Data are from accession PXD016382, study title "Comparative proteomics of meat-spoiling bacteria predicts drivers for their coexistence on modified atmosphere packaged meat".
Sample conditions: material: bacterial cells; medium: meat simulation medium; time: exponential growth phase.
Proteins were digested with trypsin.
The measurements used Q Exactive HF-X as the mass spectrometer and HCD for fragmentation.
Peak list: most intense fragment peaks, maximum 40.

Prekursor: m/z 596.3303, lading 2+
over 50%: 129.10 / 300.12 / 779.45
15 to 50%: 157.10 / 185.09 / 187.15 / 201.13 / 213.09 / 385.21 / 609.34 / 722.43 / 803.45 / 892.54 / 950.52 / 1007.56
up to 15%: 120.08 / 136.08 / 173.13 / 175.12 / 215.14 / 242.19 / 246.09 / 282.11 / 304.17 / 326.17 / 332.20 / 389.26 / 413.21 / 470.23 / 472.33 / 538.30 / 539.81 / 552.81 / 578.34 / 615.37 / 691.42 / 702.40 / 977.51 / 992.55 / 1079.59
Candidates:
  SPDIGLATVYR (confidence 0.99)
PTMs: none
Chemical formula: C53H86N14O17
Calculated monoisotopic mass: 1190.6295 Da
Bond coverage: 8 of 10
Measured neutral mass: 1190.646 Da
Order not shown by the fragments: T8-Y10
Explained peaks:
- y1, 175.12
- y4, 538.30
- y5, 609.34
- y6, 722.43
- y7, 779.45
- y8, 892.54
- y9, 1007.56
- y10 2+, 552.81
- b2, 185.09
- b3, 300.12
- b4, 413.21
- b5, 470.23
- b3-H2O, 282.11
- a2, 157.10
- a4, 385.21
- internal PD, 213.09
- internal PDI, 326.17
- imm Y, 136.08
Probably co-isolated: LSSDVIFVGQK/2 at m/z 596.84, with b2 201.13, y3 332.20, y5 578.34, y6 691.42, y9 992.55, y10 1079.59